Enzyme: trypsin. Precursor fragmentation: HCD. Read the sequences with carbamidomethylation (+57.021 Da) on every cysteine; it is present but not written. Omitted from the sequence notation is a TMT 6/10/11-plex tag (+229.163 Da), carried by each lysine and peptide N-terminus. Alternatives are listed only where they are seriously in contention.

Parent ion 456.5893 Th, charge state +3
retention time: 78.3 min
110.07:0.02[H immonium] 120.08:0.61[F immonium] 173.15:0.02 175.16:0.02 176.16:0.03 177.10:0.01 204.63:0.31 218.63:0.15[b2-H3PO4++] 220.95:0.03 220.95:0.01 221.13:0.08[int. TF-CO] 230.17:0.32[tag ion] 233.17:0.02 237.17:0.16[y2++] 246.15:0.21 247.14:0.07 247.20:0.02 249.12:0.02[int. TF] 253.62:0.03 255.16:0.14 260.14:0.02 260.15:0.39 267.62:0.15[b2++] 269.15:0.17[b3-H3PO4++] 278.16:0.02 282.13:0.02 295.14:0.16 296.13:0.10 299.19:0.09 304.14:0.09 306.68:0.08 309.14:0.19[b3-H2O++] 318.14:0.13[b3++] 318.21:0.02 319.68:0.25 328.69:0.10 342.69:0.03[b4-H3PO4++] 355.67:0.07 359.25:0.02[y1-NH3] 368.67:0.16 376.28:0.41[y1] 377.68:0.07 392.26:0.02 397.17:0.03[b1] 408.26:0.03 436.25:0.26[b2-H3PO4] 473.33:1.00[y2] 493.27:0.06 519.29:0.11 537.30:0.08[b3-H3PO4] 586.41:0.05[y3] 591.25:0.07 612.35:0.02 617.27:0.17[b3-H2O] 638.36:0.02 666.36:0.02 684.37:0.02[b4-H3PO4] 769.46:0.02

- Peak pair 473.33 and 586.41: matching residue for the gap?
  Measured gap 113.08 versus residue mass 113.08: a match to leucine or isoleucine (L/I).

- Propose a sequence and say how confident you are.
  S(ph)HTFLPK - near certain, 99%

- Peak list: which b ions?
  b1, b2 and b3.

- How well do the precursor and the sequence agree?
  The theoretical value, m/z 456.5878, yields a relative error of +3.3 ppm.